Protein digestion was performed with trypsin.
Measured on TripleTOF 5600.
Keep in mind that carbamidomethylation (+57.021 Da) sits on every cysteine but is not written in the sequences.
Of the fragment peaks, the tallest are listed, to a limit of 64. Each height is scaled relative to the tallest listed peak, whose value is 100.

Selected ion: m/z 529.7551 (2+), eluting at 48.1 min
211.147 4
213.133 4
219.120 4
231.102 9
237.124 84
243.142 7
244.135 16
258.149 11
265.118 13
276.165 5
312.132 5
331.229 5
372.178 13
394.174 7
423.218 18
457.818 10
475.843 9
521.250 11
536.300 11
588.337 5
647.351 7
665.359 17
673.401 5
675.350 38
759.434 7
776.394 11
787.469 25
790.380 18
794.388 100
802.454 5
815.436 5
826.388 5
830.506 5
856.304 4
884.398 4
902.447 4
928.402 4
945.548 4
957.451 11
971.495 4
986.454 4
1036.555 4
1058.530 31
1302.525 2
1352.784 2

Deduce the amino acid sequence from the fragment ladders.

The precursor, m/z 529.7551 with charge state 2+, has neutral mass 1057.496 Da.

For the y series, read from the C-terminus and start from water plus a proton (19.018):
y 423.218: +404.200 = a gap, left open
y 536.300: +113.082 = L/I
y 665.359: +129.059 = E
y 794.388: +129.029 = E
y 957.451: +163.063 = Y
What remains between the final y ion and the whole peptide (MH+)? 101.05 = T

Result: TYEEL[404.200 Da], incomplete where a mass is shown. I and L are not distinguished.

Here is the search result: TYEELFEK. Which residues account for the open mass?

FEK weighs 404.206, for the gap of 404.200.
The peptide's calculated mass is 1057.497 Da.

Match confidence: 99%
Peaks accounted for:
  237.124 a(2)
  258.149 y(2)-H2O
  265.118 b(2)
  423.218 y(3)
  521.250 prec-NH3^2+
  536.300 y(4)
  647.351 y(5)-H2O
  665.359 y(5)
  776.394 y(6)-H2O
  794.388 y(6)
  957.451 y(7)